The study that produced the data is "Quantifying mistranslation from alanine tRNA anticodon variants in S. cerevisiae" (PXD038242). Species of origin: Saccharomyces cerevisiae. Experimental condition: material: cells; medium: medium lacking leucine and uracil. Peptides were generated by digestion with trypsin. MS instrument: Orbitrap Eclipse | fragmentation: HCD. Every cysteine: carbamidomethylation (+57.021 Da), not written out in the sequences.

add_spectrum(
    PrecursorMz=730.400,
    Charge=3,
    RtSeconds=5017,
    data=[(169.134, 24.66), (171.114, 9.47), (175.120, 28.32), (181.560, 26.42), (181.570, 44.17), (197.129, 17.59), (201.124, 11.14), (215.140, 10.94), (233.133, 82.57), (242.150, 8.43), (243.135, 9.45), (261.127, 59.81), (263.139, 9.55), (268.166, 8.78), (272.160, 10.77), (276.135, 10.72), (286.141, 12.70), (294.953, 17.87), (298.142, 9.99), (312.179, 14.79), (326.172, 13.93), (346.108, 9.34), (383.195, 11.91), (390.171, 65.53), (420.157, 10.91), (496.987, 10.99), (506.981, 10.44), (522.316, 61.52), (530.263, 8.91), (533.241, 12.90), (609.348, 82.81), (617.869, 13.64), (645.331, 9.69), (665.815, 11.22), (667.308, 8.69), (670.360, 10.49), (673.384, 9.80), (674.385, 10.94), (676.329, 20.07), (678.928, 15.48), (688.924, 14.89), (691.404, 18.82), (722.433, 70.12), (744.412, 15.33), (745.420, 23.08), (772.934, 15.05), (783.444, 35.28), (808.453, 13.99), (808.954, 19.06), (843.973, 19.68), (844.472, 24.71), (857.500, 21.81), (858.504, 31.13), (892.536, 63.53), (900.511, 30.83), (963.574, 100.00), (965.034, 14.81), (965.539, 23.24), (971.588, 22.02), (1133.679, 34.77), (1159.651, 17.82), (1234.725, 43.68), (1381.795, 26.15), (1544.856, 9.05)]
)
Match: M[Oxidation]LELAAYFTK[Acetyl]AK[Acetyl]LSPIHR
ID confidence: fairly high, 90%
Modified residues: oxidation on M1, acetylation on K10 and acetylation on K12 | Molecular formula: C101H161N25O27S | Calculated monoisotopic mass: 2188.1714 Da | Matched intensity: 67% | Bonds covered: 15 of 17 | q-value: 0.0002 | Source protein: Coatomer subunit alpha (COP1, P53622) | Protein positions: 1065-1082 | Observed mass: 2188.178 Da
Fragment assignments: {"175.120": "y1", "312.179": "y2", "522.316": "y4", "609.348": "y5", "722.433": "y6", "892.536": "y7", "963.574": "y8", "1133.679": "y9", "1234.725": "y10", "617.869": "y10++", "1381.795": "y11", "691.404": "y11++", "1544.856": "y12", "772.934": "y12++", "808.453": "y13++", "843.973": "y14++", "900.511": "y15++", "965.034": "y16++", "261.127": "b2", "390.171": "b3", "645.331": "b6", "197.129": "b2-CH4SO", "326.172": "b3-CH4SO", "233.133": "a2", "201.124": "internal LS", "215.140": "internal LE-CO", "242.150": "internal K[Acetyl]A", "243.135": "internal LE", "272.160": "internal TK[Acetyl]", "808.954": "y13++ isotope", "844.472": "y14++ isotope", "965.539": "y16++ isotope"}